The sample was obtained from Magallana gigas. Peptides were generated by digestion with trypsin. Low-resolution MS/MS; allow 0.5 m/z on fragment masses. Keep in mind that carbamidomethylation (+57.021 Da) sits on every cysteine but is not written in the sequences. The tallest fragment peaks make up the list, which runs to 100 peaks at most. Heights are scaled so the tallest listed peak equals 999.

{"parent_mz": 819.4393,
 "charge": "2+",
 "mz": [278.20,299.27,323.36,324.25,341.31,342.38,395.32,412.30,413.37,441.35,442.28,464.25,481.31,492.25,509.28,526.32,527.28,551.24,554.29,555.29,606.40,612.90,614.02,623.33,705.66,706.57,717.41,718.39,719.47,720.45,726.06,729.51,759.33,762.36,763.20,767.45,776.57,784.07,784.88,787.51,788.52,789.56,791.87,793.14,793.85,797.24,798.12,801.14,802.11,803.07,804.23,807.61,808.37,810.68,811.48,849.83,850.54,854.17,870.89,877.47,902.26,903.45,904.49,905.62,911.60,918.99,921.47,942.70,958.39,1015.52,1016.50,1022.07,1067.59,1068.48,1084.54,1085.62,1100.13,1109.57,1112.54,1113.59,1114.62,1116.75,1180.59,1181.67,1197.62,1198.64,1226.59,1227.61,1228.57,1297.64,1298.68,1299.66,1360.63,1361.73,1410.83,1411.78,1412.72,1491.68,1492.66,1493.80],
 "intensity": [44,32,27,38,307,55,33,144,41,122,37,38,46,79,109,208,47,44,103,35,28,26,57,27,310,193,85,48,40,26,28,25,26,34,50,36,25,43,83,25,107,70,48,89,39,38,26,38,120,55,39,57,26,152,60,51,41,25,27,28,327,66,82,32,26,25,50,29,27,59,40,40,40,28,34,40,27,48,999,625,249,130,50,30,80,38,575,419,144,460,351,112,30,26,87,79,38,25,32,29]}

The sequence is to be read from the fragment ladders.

The neutral mass of the precursor (m/z 819.4393, 2+) is 1636.864 Da.

y ions read from the C-terminal end; the starting point is water plus a proton (19.018):
y2 278.20: +259.18 = a gap consistent with C(+57.02) + V, or K/Q + M
y3 441.35: +163.15 = Y
y4 554.29: +112.94 = L/I
y5 717.41: +163.12 = Y
y6 788.52: +71.11 = A
y7 902.26: +113.74 = N
y8 1015.52: +113.26 = L/I
y9 1112.54: +97.02 = P
y10 1226.59: +114.05 = N
y11 1297.64: +71.05 = A
y12 1410.83: +113.19 = L/I
Last y ion to MH+: 227.04 = a gap consistent with A + R, or K/Q + V, or L/I + N

The b ladder begins at 1.007 (a proton) and is read from the N-terminus:
b(n) 341.31: +340.30 = a gap of unknown composition
b(n) 412.30: +70.99 = A
b(n) 526.32: +114.02 = N
b(n) 623.33: +97.01 = P
b(n) 850.54: +227.21 = a gap consistent with A + R, or K/Q + V, or L/I + N
b(n) 921.47: +70.93 = A
b(n) 1084.54: +163.07 = Y
b(n) 1197.62: +113.08 = L/I
b(n) 1360.63: +163.01 = Y
b(n) 1491.68: +131.05 = M
Last b ion to MH+ minus water: 128.18 = K/Q

What the steps support is [gap 227.04]LANPLNAYLYM(K/Q); they leave the rest open. Mass does not tell L from I, so L stands for either.

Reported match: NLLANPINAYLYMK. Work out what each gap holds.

227.04: NL, 227.127 by calculation
Its calculated mass is 1636.865 Da, and the precursor gives 1636.864.

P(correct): 99%
Peak identities: 278.20 -> y(2); 441.35 -> y(3); 554.29 -> y(4); 717.41 -> y(5); 788.52 -> y(6); 902.26 -> y(7); 1015.52 -> y(8); 1112.54 -> y(9); 1226.59 -> y(10); 1297.64 -> y(11); 1410.83 -> y(12); 705.66 -> y(12)^2+; 341.31 -> b(3); 412.30 -> b(4); 526.32 -> b(5); 623.33 -> b(6); 850.54 -> b(8); 921.47 -> b(9); 1084.54 -> b(10); 1197.62 -> b(11); 1360.63 -> b(12); 1491.68 -> b(13); 323.36 -> b(3)-H2O; 324.25 -> b(3)-NH3; 395.32 -> b(4)-NH3; 509.28 -> b(5)-NH3; 606.40 -> b(6)-NH3; 904.49 -> b(9)-NH3; 1067.59 -> b(10)-NH3; 1180.59 -> b(11)-NH3; 810.68 -> precursor-H2O^2+; 413.37 -> b(4) 13C; 442.28 -> y(3) 13C; 527.28 -> b(5) 13C; 555.29 -> y(4) 13C; 789.56 -> y(6) 13C; 905.62 -> b(9)-NH3 13C; 1016.50 -> y(8) 13C; 1068.48 -> b(10)-NH3 13C; 1113.59 -> y(9) 13C; 1181.67 -> b(11)-NH3 13C; 1198.64 -> b(11) 13C; 1227.61 -> y(10) 13C; 1298.68 -> y(11) 13C; 1361.73 -> b(12) 13C; 1411.78 -> y(12) 13C